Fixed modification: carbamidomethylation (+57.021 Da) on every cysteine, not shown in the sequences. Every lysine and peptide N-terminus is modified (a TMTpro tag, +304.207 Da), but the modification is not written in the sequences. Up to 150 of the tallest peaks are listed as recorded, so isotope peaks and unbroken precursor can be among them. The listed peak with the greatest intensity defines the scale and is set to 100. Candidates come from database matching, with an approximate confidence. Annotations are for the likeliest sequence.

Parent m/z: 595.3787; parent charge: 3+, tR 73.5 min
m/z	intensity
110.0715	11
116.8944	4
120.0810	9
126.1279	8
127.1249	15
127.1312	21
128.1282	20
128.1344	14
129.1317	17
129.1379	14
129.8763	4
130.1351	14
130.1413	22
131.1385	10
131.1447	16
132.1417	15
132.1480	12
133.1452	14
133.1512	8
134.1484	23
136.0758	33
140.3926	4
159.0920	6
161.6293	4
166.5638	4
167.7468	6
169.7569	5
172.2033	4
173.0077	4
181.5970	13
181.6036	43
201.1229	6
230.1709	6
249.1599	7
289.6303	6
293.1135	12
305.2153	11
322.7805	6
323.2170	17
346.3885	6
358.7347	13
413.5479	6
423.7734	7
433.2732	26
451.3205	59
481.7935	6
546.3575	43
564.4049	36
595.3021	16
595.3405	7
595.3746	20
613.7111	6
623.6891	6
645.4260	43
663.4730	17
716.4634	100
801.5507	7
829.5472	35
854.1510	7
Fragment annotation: 451.3205 = y1, 564.4049 = y2, 663.4730 = y3, 433.2732 = b1, 546.3575 = b2, 645.4260 = b3, 716.4634 = b4, 829.5472 = b5, 801.5507 = a5, 595.3746 = p+++, 293.1135 = int(YE), 136.0758 = immonium Y, 305.2153 = tag ion, 126.1279 = tag reporter, 127.1249 = tag reporter, 127.1312 = tag reporter, 128.1282 = tag reporter, 128.1344 = tag reporter, 129.1317 = tag reporter, 129.1379 = tag reporter, 130.1351 = tag reporter, 130.1413 = tag reporter, 131.1385 = tag reporter, 131.1447 = tag reporter, 132.1417 = tag reporter, 132.1480 = tag reporter, 133.1452 = tag reporter, 133.1512 = tag reporter, 134.1484 = tag reporter
Top candidate: QLVAIYEVLK
Estimated confidence: 0.99
Chemical formula: C72[13C]14H144N14[15N]4O21; Intensity explained: 73%; Bonds covered: 8 of 9; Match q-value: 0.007; Protein: DnaJ homolog subfamily C member 1 (Dnajc1, Q61712); Position in protein: 104-113; Organism: Mus musculus; Stretches of unproven order: Y6-E7

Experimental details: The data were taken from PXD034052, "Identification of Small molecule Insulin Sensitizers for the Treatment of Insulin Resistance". The sample is from Mus musculus. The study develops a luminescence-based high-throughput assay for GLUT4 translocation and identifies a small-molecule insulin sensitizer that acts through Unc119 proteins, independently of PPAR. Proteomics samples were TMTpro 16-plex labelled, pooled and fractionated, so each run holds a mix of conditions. The sample: multiplex: pooled TMTpro-16plex channels of mixed experimental conditions. The sample was digested using trypsin. Acquired on Orbitrap Eclipse with HCD.